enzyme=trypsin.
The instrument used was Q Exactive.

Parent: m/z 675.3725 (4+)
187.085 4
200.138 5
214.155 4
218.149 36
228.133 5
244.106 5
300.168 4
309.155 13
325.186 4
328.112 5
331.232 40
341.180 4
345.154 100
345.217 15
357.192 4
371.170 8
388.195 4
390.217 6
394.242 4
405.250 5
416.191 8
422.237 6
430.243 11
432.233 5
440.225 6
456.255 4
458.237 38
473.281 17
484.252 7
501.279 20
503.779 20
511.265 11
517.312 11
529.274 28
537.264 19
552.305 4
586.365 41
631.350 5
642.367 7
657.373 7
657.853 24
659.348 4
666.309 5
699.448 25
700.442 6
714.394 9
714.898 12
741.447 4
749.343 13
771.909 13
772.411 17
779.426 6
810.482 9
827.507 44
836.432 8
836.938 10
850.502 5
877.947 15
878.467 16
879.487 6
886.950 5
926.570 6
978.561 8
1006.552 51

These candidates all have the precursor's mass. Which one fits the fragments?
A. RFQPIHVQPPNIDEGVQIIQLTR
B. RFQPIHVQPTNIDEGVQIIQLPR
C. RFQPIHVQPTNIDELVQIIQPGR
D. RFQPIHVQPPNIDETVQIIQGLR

The answer is D, RFQPIHVQPPNIDETVQIIQGLR. The b and y ion matches total 12 for A, 7 for B, 7 for C and 17 for D.

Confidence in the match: 99%
What each peak is:
309.155	internal-PPN
325.186	internal-VQP
390.217	b6++
422.237	internal-VQPP
432.233	b3
456.255	y4-NH3
473.281	y4
503.779	b8++
537.264	internal-PPNID
552.305	b9++
586.365	y5
642.367	b5
657.853	b11++
666.309	internal-PPNIDE
699.448	y6
714.394	b12++
714.898	b12++ 13C
771.909	b13++
772.411	b13++ 13C
779.426	b6
810.482	y7-NH3
827.507	y7
836.432	b14++
836.938	b14++ 13C
877.947	b15-H2O++
886.950	b15++
926.570	y8
978.561	a8
1006.552	b8